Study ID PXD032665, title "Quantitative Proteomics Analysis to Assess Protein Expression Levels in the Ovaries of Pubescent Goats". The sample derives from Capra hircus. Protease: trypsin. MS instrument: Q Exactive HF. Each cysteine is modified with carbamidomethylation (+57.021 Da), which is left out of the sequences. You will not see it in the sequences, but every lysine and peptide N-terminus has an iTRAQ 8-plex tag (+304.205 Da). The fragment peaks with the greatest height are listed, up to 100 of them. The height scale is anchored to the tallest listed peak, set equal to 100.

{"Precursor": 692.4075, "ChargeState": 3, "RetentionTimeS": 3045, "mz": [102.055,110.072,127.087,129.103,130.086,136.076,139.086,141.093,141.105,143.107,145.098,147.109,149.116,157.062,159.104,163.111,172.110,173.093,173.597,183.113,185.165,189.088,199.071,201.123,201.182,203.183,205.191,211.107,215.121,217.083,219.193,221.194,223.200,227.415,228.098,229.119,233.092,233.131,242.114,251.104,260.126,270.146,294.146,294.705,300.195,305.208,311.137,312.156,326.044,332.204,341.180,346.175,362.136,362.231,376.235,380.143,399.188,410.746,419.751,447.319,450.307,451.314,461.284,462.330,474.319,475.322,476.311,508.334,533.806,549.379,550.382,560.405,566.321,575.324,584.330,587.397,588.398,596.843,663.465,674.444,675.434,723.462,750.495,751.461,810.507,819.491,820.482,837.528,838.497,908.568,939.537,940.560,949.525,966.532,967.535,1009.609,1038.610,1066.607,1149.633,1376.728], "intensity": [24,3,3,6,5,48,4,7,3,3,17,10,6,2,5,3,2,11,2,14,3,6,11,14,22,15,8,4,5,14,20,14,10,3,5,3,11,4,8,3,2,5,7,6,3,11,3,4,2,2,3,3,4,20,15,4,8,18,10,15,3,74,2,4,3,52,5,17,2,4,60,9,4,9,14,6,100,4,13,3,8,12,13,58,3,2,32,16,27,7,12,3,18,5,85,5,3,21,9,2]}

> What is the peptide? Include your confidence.
GLLYSEVTASSLVK 99%

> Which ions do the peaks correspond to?
102.055 (imm E) | 136.076 (imm Y) | 173.093 (internal TA) | 183.113 (internal VT-H2O) | 199.071 (internal SE-H2O) | 201.123 (internal VT) | 211.107 (internal EV-H2O) | 217.083 (internal SE) | 229.119 (internal EV) | 305.208 (cleaved tag) | 362.231 (b1) | 380.143 (internal YSE) | 447.319 (a2) | 451.314 (y1) | 550.382 (y2) | 560.405 (a3) | 588.398 (b3) | 663.465 (y3) | 723.462 (a4) | 750.495 (y4) | 751.461 (b4) | 820.482 (b5-H2O) | 837.528 (y5) | 838.497 (b5) | 908.568 (y6) | 939.537 (a6) | 949.525 (b6-H2O) | 967.535 (b6) | 1009.609 (y7) | 1038.610 (a7) | 1066.607 (b7) | 1149.633 (b8-H2O)